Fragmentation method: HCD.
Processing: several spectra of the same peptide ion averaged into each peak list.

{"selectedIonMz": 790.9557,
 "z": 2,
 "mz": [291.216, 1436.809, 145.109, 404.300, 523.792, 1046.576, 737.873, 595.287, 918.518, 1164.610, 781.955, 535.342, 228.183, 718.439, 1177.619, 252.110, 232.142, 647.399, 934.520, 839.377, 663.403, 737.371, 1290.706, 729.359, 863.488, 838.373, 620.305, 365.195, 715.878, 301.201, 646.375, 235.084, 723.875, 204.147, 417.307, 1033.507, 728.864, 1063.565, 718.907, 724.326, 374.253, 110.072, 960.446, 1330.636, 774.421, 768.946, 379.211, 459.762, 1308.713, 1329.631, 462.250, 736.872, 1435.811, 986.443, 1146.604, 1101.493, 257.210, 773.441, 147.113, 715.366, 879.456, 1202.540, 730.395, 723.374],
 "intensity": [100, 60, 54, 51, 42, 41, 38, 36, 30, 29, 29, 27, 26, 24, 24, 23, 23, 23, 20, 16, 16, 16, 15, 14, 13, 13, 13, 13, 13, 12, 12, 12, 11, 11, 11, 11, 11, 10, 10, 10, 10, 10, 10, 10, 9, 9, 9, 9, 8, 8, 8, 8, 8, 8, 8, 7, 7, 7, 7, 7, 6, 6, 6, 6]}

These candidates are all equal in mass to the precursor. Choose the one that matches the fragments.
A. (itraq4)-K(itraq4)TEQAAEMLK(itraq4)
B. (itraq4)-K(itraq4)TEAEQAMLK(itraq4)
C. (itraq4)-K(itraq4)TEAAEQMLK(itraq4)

C

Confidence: secure
Annotated peaks: 291.216: y1, 404.300: y2, 535.342: y3, 663.403: y4, 863.488: y6, 934.520: y7, 1063.565: y8, 1164.610: y9, 417.307: b1, 647.399: b3, 718.439: b4, 918.518: b6, 459.762: b6^2, 1046.576: b7, 523.792: b7^2, 1177.619: b8, 1290.706: b9, 646.375: y4-17, 1146.604: y9-18, 781.955: precursor-18^2, 145.109: tag ion